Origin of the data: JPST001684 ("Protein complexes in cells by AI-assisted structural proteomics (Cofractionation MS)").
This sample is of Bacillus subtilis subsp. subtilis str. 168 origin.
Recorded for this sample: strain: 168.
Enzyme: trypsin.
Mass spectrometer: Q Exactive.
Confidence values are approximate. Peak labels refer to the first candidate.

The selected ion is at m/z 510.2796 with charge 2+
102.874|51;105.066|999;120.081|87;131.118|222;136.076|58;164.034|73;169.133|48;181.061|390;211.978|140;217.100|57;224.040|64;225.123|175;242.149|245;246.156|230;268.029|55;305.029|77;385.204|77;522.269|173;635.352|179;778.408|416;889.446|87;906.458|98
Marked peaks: F immonium (120.08) | b2-NH3 (225.12) | b2 (242.15) | y2 (246.16) | b3 (385.20) | y4 (522.27) | y5 (635.35) | y6 (778.41) | y7-NH3 (889.45) | y7 (906.46)
Candidate peptides:
#1 IQE[Methyl]LFEAR (confidence 0.90)
Mods: methylation on E3 | Theoretical neutral mass: 1018.5447 Da | Share of listed intensity explained: 44% | Species: Bacillus subtilis | Measured neutral mass: 1018.545 Da